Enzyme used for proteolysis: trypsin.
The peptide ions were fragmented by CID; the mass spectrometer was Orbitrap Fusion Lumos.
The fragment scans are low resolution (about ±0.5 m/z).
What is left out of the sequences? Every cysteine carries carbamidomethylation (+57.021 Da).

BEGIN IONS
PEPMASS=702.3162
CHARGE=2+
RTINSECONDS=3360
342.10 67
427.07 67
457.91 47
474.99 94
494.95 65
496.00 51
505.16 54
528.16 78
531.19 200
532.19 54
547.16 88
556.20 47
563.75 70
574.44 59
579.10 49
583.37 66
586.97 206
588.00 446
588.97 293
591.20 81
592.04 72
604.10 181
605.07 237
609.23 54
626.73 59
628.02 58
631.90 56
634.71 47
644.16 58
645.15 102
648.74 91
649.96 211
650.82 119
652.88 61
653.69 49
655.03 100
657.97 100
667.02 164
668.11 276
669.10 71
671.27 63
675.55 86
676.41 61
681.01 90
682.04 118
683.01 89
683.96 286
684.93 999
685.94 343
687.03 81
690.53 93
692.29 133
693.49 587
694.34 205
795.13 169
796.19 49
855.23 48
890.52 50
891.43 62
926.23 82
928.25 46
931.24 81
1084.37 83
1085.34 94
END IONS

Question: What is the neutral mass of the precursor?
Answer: It comes to 1402.618 Da, via (m/z − 1.00728) × 2.

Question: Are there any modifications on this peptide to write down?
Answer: No, nothing to report.

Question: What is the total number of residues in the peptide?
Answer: Residue count: 13.

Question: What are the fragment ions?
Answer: 531.19 (y5), 532.19 (y5 M+1), 591.20 (b6-18), 609.23 (b6), 692.29 (b7-18), 693.49 (p-18^2+), 795.13 (y7), 796.19 (y7 M+1), 855.23 (b8-18), 926.23 (y8), 1084.37 (y10), 1085.34 (b10)

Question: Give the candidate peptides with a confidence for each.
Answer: YGVGTMTYPDGSR (confidence 99%)

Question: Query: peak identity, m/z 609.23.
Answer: Ion b6 is the peak at m/z 609.23: the first 6 residues (YGVGTM), charge 1+.

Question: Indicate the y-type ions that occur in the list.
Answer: y5, y7, y8 and y10.

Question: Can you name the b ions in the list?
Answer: b6 and b10.